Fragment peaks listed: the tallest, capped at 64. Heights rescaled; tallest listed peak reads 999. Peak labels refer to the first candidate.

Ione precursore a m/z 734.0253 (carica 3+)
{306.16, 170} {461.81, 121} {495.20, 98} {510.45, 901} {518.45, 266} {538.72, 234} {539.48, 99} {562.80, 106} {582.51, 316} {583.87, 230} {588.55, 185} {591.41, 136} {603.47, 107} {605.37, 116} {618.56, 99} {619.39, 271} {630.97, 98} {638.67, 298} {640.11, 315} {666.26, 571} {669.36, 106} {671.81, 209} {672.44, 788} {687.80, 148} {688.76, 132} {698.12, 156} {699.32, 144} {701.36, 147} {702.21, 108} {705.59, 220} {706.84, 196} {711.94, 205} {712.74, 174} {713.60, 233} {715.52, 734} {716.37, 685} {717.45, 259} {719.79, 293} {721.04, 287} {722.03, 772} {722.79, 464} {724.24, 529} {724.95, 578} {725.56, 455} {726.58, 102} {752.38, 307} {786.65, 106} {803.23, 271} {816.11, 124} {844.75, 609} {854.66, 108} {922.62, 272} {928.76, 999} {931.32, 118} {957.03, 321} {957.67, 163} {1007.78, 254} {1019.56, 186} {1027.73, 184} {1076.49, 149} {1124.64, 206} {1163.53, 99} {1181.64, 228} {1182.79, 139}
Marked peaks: 922.62 y(10)+; 461.81 y(10)++; 1019.56 y(11)+; 510.45 y(11)++; 1076.49 y(12)+; 588.55 y(13)++; 816.11 y(17)++; 844.75 y(18)++; 928.76 y(20)++; 957.03 y(21)++; 1007.78 y(22)++; 1124.64 b(12)+; 562.80 b(12)++; 1181.64 b(13)+; 591.41 b(13)++; 640.11 b(14)++; 495.20 b(6)-H2O+; 582.51 b(13)-H2O++; 630.97 b(14)-H2O++; 672.44 y(22)+++ or y(15)-H2O++; 1182.79 b(13)+ 13C
Sequence: GETGPAGRP[+15.9949]GEVGPPGPPGPAGEK[+15.9949] (confidence 80%) or GETGP[+15.9949]AGRPGEVGPPGPPGPAGEK[+15.9949] (confidence 15%)
The peaks do not settle the modification site.
Protein: Collagen alpha-1(I) chain (COL1A1, P02452) | Organism: Homo sapiens | Measured neutral mass: 2199.054 Da

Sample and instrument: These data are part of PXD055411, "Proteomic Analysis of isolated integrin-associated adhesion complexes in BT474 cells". The analysed material came from Homo sapiens. Sample conditions: strain: BT474; material: isolated integrin-associated adhesion complexes. Mass spectrometer: LTQ FT. Expect fragment mass errors of up to 0.5 m/z.